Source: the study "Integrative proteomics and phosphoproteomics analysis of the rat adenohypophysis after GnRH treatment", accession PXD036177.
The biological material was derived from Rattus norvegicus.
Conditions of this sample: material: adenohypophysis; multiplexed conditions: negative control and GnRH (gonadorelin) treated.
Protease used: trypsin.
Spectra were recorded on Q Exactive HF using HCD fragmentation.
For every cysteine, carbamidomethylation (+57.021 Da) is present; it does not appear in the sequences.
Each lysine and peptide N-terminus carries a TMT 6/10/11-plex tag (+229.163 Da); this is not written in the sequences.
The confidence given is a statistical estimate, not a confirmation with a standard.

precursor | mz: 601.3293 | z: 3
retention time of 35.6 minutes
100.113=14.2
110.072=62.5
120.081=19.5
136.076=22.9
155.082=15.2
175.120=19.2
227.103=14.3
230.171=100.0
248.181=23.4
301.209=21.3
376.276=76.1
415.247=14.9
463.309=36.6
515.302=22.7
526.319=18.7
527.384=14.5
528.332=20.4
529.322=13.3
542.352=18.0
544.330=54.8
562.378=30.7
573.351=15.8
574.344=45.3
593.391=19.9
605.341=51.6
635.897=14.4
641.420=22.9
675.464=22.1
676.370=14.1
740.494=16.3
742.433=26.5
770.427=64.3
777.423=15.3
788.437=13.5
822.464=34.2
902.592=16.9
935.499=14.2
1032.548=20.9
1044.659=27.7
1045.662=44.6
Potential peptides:
1. GLGSPEPGTTAPYLGR, highly likely, 90%
Modifications: only the fixed ones
Calculated monoisotopic mass: 1800.9573 Da
Backbone bonds with an ion: 7 of 15
From protein: Palmitoyltransferase ZDHHC5 (Zdhhc5, Q2THW7)
Organism: Rattus norvegicus
What each peak is: 136.076 imm Y, 175.120 y1, 230.171 whole tag, 526.319 b4-H2O, 544.330 b4, 605.341 y5, 676.370 y6, 742.433 a6, 770.427 b6, 777.423 y7, 935.499 y9, 1032.548 y10